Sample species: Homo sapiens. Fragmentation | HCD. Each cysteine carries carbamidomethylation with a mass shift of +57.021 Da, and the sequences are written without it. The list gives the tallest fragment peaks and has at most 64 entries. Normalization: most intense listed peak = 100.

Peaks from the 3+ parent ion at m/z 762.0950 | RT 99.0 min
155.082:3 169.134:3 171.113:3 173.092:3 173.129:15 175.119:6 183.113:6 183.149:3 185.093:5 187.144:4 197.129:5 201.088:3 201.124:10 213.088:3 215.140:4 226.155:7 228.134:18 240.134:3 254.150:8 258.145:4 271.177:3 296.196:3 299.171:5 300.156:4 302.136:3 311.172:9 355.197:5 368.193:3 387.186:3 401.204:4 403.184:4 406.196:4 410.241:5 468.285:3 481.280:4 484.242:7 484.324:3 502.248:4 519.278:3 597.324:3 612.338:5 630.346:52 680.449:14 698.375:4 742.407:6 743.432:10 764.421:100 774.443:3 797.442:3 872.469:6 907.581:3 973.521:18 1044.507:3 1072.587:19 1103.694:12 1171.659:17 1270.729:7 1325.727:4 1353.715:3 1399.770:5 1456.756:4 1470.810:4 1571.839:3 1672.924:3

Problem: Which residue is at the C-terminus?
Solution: Lysine, K.

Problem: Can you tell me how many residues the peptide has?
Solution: A total of 22 residues.

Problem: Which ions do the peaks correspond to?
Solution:
y5: 630.346
y6 +I: 743.432
y7 +E: 872.469
y8 +T: 973.521
y9 +V: 1072.587
y10 +V: 1171.659
y11 +V: 1270.729
y12 +E: 1399.770
y13 +A: 1470.810
y14 +T: 1571.839
b3 +AGV: 228.134
b4 +A: 299.171
y2-H2O: 258.145
y3-H2O: 387.186
y5-H2O: 612.338
b5-H2O: 368.193
b6-H2O: 481.280
a4: 271.177
internal AEV: 300.156
internal TAE: 302.136
internal PKE: 355.197
internal TAEV: 401.204
internal TTAE: 403.184
internal EIPK: 468.285
internal PKEE: 484.242

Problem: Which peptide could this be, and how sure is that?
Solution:
  AGVASLLTTAEVVVTEIPKEEK	almost certain, 99%